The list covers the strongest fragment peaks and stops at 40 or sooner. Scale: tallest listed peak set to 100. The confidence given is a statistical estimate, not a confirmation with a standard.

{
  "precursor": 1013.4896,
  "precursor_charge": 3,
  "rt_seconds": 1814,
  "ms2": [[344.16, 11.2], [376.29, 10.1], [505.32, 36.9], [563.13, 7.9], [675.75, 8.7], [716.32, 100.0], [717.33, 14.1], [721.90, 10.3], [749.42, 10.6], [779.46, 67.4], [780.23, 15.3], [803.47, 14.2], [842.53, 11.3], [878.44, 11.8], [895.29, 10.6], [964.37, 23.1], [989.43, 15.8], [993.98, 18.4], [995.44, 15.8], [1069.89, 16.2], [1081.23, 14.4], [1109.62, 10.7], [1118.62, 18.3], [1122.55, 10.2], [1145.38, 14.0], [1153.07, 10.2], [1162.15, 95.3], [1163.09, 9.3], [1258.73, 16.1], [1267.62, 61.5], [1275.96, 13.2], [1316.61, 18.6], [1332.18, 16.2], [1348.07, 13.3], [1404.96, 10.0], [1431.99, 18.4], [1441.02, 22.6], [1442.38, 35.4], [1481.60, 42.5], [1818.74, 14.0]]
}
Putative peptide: [TMT6plex]-NGSLDSPGK[TMT6plex]QDTEEDEEEDEK[TMT6plex] [99%]
Modifications: a TMT 6/10/11-plex tag on the N-terminus, a TMT 6/10/11-plex tag on K9 and a TMT 6/10/11-plex tag on K21
Formula: C116[13C]12H203N28[15N]3O53
Theoretical neutral mass: 3037.4456 Da
Mass error: +0.4 ppm
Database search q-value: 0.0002
Protein's organism: Homo sapiens
Observed mass: 3037.447 Da
Order not shown by the fragments: G2-S3, L4-D5, G8-Q10, T12-E14, D15-E16, E18-D19
Fragment annotation:
376.29	y1
505.32	y2
749.42	y4
878.44	y5
1122.55	y7
1481.60	y10
1069.89	y14++
1118.62	y15++
1162.15	y16++
1275.96	y18++
1348.07	y20++
344.16	b1
716.32	b5
803.47	b6
721.90	b10++
779.46	b11++
1081.23	b16++
1145.38	b17++
1267.62	b19++
1332.18	b20++
989.43	y6-H2O
1109.62	y15-H2O++
1153.07	y16-H2O++
1258.73	b19-H2O++
717.33	b5 iso1

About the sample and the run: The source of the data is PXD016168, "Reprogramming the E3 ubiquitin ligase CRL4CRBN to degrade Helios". The sample is from Homo sapiens. Recorded for this sample: run type: fraction series; strain: Jurkat; material: cells; health: T-cell acute lymphoblastic leukemia cell line; time: 4 hours; tmt channels: vehicle (DMSO) x3, ALV1 1 µM, ALV2 1 µM; fraction: 9. Proteins were subjected to digestion with trypsin. For these measurements the instrument was Orbitrap Fusion Lumos and fragmentation was done by CID. MS2 resolution: low (0.5 m/z tolerance).